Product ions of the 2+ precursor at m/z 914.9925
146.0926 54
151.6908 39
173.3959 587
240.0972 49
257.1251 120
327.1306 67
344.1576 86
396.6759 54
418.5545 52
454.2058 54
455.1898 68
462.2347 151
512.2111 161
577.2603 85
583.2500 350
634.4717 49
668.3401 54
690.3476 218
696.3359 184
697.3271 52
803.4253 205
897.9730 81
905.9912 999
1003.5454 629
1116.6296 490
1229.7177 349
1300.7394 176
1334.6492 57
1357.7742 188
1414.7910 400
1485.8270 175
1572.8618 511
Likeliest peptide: QQSAGGALLSLILDSAER
Match probability: 99%
Other possibilities: -
PTMs: none
Formula: C77H133N23O28
Monoisotopic mass: 1827.9690 Da
Species: Ferrimicrobium acidiphilum
Precursor neutral mass: 1827.970 Da
Assigned peaks:
905.99 → precursor-H2O++
1003.55 → y9
1572.86 → y16
1116.63 → y10
1414.79 → y14
583.25 → b7-NH3
1229.72 → y11
690.35 → y6
803.43 → y7
1357.77 → y13
696.34 → b8-NH3
1300.74 → y12
1485.83 → y15
512.21 → b6-NH3
462.23 → y4
257.13 → b2
344.16 → b3
577.26 → y5
455.19 → b5-NH3
327.13 → b3-NH3
454.21 → b5-H2O
240.10 → b2-NH3

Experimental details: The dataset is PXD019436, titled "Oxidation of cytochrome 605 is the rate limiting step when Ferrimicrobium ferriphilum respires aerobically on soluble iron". Source species: Ferrimicrobium acidiphilum DSM 19497. Sample details: run type: fraction series; strain: DSM 19497; material: cells; fraction: basic reverse phase fraction 03. The protease used was trypsin. Fragment spectra were generated by HCD and measured on Orbitrap Fusion.